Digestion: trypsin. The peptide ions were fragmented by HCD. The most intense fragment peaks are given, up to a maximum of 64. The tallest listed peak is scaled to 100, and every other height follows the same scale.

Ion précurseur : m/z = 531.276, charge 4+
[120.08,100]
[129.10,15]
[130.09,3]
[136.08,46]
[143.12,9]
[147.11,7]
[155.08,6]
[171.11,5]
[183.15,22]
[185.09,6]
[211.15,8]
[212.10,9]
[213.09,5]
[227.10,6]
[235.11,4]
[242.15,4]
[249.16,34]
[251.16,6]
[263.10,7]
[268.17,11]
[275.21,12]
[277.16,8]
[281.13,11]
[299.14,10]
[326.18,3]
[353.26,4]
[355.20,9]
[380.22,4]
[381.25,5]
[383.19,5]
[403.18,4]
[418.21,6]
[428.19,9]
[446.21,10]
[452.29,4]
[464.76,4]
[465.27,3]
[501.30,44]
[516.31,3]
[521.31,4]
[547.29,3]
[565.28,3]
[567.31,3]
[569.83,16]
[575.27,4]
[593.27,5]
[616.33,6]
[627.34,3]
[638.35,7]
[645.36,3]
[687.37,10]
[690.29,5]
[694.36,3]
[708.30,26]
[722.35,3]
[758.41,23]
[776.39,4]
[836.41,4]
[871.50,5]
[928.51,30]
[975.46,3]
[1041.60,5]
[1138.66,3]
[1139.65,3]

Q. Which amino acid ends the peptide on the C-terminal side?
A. Lysine [K].

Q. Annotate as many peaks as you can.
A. 120.08 is immonium F; 129.10 is y1-H2O; 130.09 is y1-NH3; 136.08 is immonium Y; 143.12 is internal LG-CO; 147.11 is y1; 155.08 is internal PG; 171.11 is internal LG; 183.15 is internal PL-CO; 185.09 is internal DP-CO; 211.15 is internal PL; 212.10 is internal PGG; 213.09 is internal DP; 227.10 is internal PE; 235.11 is internal SF; 242.15 is y4-H2O(2+); 249.16 is a2; 251.16 is y4(2+); 263.10 is internal FD; 268.17 is internal PLG; 275.21 is y2; 277.16 is b2; 299.14 is internal PGGS; 355.20 is internal PEK; 380.22 is y11(3+); 381.25 is internal PLGL; 383.19 is internal DPLG; 446.21 is internal PGGSF; 452.29 is internal PLGLA; 464.76 is y9(2+); 501.30 is y4; 521.31 is y10(2+); 569.83 is y11(2+); 593.27 is internal PGGSFF; 616.33 is y5; 627.34 is y12(2+); 687.37 is y6; 722.35 is b7; 758.41 is y7; 871.50 is y8; 928.51 is y9; 1041.60 is y10; 1138.66 is y11

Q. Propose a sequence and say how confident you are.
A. LYPGGSFFDPLGLAADPEKK
P(correct): 99%